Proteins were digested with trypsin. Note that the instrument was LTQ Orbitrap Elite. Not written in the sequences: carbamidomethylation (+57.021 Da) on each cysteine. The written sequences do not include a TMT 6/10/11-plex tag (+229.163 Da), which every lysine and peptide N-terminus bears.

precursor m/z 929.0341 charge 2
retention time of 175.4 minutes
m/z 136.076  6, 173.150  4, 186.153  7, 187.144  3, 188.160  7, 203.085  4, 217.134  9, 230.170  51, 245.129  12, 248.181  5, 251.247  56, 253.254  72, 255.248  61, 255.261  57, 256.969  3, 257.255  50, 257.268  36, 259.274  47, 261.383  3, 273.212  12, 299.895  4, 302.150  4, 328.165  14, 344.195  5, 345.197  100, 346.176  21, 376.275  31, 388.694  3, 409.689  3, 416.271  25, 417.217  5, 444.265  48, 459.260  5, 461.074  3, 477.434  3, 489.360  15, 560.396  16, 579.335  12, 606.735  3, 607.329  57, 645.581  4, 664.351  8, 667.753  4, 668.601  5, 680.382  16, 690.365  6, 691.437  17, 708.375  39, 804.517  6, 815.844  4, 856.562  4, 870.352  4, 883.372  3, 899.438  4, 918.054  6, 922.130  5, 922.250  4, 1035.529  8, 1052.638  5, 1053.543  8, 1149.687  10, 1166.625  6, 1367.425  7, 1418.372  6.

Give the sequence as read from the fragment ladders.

Precursor at m/z 929.0341 and 2+, hence neutral mass 1856.054 Da.

We read the y series from the C-terminus, starting from water plus a proton (19.018):
y1 376.275: +357.257 = K(+229.16)
y2 489.360: +113.085 = L/I
y3 560.396: +71.036 = A
y4 691.437: +131.041 = M
y5 804.517: +113.080 = L/I
y7 1052.638: +248.121 = possibly F + T
y8 1149.687: +97.049 = P
Spacing between the final y ion and MH+: 707.37 = an unresolved gap

b ladder, read from the N-terminal end, beginning with a proton (1.007):
b1 345.197: +344.190 = D with the terminal +229.16
b2 444.265: +99.068 = V
b3 607.329: +163.064 = Y
b4 708.375: +101.046 = T
b ion 1053.543: +345.168 = an unresolved gap
b ion 1166.625: +113.082 = L/I

Result: DVYTP[248.121 Da]LMALK, incomplete where a mass is shown. L = Leu or Ile.

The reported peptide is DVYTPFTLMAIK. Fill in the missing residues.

The gap of 248.121 is FT, calculated 248.116.
Its calculated mass is 1856.052 Da, and the precursor gives 1856.054.

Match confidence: confident, 99%
What each peak is:
b1 345.197
b3 607.329
intact tag 230.170
b2 444.265
b4 708.375
y1 376.275
a2 416.271
internal-TPF 346.176
y4 691.437
a4 680.382
y3 560.396
y2 489.360
internal-TPF-18 328.165
a3 579.335
y8 1149.687
b7-18 1035.529
b7 1053.543
y5 804.517
b8 1166.625
b4-18 690.365
immonium Y 136.076
internal-TLMA 417.217
internal-PFTL 459.260
y7 1052.638